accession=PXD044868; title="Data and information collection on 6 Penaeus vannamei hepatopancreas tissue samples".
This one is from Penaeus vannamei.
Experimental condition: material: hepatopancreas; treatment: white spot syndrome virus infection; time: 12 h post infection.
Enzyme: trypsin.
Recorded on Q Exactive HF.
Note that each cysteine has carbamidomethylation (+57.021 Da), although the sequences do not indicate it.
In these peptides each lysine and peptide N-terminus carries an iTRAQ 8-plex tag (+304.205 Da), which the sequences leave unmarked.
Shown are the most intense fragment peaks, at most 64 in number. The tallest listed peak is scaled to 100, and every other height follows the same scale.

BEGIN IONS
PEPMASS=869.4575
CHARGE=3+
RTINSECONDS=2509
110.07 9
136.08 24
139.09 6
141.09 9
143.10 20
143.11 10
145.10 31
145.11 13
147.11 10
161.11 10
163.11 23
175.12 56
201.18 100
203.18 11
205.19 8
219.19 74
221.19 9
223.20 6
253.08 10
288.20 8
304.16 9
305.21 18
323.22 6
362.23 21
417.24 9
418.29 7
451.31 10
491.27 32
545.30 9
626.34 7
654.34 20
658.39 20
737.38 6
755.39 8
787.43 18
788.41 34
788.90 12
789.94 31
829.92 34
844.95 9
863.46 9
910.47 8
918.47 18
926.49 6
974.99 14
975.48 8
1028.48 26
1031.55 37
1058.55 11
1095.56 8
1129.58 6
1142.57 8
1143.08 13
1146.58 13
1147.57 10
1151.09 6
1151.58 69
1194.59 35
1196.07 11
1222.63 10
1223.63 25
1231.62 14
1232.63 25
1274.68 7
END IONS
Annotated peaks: 175.12 -> y1, 304.16 -> y2, 417.24 -> y3, 545.30 -> y4, 658.39 -> y5, 787.43 -> y6, 918.47 -> y7, 1031.55 -> y8, 1146.58 -> y9, 789.94 -> y10++, 926.49 -> y13++, 1058.55 -> y15++, 362.23 -> b1, 491.27 -> b2, 654.34 -> b3, 755.39 -> b4, 1028.48 -> b7, 788.41 -> b9++, 844.95 -> b10++, 910.47 -> b11++, 974.99 -> b12++, 1095.56 -> b14++, 737.38 -> b4-H2O, 1143.08 -> b15-H2O++, 626.34 -> a3, 863.46 -> precursor-H2O+++, 136.08 -> imm. Y
Best match: GEYTGTDKDLMELQLER
Probability: 99%
PTMs: only the fixed ones; Chemical formula: C98[13C]14H184N28[15N]2O38S; Calculated monoisotopic mass: 2605.3519 Da; Precursor mass error: -0.5 ppm; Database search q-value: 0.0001; Cleavage: one end was not made by the enzyme; Order not fixed by the main ion series: G5-D7